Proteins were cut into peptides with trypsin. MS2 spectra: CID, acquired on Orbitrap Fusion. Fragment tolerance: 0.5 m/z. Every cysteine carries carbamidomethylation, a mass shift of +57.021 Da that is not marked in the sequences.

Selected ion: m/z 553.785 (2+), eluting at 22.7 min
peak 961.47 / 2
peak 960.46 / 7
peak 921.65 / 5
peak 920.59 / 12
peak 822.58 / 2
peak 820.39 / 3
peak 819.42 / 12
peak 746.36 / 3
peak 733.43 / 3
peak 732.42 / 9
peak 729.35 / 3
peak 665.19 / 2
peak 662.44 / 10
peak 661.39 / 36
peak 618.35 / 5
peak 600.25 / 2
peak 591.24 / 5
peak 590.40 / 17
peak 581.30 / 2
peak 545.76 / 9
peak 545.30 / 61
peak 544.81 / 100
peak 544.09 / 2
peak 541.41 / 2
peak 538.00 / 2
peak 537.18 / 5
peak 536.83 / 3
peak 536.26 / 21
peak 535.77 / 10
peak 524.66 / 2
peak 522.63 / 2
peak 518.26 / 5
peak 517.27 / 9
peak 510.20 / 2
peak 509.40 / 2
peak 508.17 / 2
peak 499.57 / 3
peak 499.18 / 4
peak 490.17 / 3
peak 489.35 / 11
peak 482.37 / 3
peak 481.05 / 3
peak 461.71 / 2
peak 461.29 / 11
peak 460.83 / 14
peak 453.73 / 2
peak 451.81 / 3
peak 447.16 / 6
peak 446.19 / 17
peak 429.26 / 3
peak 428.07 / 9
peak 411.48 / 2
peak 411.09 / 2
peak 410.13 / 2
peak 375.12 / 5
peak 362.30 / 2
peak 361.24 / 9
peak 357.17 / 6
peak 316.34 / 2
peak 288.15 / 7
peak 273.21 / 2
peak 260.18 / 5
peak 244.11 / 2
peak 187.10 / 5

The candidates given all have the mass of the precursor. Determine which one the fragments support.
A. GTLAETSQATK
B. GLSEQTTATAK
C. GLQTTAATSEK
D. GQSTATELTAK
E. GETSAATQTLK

E
Matches among the b and y ions: 2 for A, 1 for B, 2 for C, 7 for D and 18 for E.

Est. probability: 0.99
Annotation: 361.24 -> y3, 489.35 -> y4, 590.40 -> y5, 661.39 -> y6, 732.42 -> y7, 819.42 -> y8, 920.59 -> y9, 460.83 -> y9++, 187.10 -> b2, 288.15 -> b3, 375.12 -> b4, 446.19 -> b5, 517.27 -> b6, 618.35 -> b7, 746.36 -> b8, 960.46 -> b10, 357.17 -> b4-H2O, 499.18 -> b6-H2O, 600.25 -> b7-H2O, 729.35 -> b8-NH3, 544.81 -> prec-H2O++, 362.30 -> y3 iso1, 447.16 -> b5 iso1, 490.17 -> y4 iso1, 591.24 -> y5 iso1, 662.44 -> y6 iso1, 733.43 -> y7 iso1, 820.39 -> y8 iso1, 921.65 -> y9 iso1, 961.47 -> b10 iso1